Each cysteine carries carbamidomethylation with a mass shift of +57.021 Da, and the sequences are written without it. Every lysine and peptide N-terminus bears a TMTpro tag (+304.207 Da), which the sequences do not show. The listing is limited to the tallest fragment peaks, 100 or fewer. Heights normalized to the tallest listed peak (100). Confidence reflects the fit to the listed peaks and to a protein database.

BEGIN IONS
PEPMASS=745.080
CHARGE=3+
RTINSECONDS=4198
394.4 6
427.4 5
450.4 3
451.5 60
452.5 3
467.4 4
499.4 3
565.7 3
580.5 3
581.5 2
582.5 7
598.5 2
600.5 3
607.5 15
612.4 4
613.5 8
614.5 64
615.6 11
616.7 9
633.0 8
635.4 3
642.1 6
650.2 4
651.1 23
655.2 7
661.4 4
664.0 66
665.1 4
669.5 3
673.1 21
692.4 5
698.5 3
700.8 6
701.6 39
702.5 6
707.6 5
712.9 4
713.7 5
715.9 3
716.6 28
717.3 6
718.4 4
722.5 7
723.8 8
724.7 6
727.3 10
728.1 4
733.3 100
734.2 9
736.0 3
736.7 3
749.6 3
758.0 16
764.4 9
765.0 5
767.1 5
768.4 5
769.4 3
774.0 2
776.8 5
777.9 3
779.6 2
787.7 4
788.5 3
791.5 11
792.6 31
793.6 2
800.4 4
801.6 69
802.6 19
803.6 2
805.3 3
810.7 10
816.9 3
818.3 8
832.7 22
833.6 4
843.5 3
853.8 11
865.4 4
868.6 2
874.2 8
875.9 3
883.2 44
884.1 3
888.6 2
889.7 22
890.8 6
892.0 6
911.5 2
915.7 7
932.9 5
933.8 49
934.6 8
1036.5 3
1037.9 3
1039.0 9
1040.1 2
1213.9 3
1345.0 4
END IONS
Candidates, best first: {"LEGEVTPNSLSTSYK": "99%"}
Mods: only the fixed ones; Elemental formula: C86[13C]14H163N19[15N]4O33; Calculated monoisotopic mass: 2232.2135 Da; Explained intensity: 64%; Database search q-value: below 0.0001; Residues the ladder does not order: L1-E4, P7-L10
Interpreted peaks: {"y1": 451.5, "y1 M+1": 452.5, "b9-H2O(2+)": 607.5, "y2": 614.5, "y2 M+1": 615.6, "y9(2+)": 651.1, "b10-H2O(2+)": 664.0, "b10(2+)": 673.1, "y3": 701.6, "y3 M+1": 702.5, "b11(2+)": 716.6, "b4": 733.3, "b4 M+1": 734.2, "b12-H2O(2+)": 758.0, "b13-H2O(2+)": 801.6, "b13(2+)": 810.7, "b5": 832.7, "b5 M+1": 833.6, "b14-H2O(2+)": 883.2, "y5": 889.7, "y5 M+1": 890.8, "b6": 933.8, "b6 M+1": 934.6, "b10": 1345.0}

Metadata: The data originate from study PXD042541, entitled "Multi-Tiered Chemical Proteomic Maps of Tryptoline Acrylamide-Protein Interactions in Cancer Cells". Biological source: Homo sapiens. Digestion of the proteins employed trypsin. Fragmentation type: CID. Expect fragment mass errors of up to 0.5 m/z.